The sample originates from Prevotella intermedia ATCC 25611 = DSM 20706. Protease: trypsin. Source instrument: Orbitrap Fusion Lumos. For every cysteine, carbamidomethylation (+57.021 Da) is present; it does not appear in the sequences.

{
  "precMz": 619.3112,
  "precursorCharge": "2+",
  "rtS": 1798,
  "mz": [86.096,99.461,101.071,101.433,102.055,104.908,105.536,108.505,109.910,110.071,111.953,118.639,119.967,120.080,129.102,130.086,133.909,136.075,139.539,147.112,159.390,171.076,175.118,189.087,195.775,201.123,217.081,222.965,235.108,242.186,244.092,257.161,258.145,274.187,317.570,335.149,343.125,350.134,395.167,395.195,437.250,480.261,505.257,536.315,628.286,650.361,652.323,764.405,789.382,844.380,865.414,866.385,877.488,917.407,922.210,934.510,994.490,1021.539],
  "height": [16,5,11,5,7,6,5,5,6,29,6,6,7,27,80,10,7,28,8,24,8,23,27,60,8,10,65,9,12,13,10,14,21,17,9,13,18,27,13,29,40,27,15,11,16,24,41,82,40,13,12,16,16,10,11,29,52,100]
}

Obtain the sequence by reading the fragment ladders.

For the precursor at m/z 619.3112 in charge state 2+, the neutral mass is 1236.608 Da.

From the C-terminus, the y series, with water plus one proton (19.018) as its origin:
y1 175.118: +156.100 = R
y2 274.187: +99.069 = V
y3 437.250: +163.063 = Y
y4 536.315: +99.065 = V
y5 650.361: +114.046 = N
y6 764.405: +114.044 = N
y7 877.488: +113.083 = L/I
y8 934.510: +57.022 = G
y9 1021.539: +87.029 = S
Remaining mass between the last y ion and MH+: 216.08 = a gap, perhaps D + T, or E + S

These steps get as far as [216.08]SGLNNVYVR, leaving the gaps open. Read L as L or I.

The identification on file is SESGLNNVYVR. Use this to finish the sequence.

- SE: calculated 216.075, observed 216.08
Peptide mass: 1236.610 Da (calculated).

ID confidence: 0.99
Annotation:
175.118,y1
274.187,y2
437.250,y3
536.315,y4
650.361,y5
764.405,y6
877.488,y7
934.510,y8
1021.539,y9
217.081,b2
257.161,y2-NH3
343.125,b4-H2O
189.087,a2
258.145,internal SGL
86.096,imm L/I
102.055,imm E
136.075,imm Y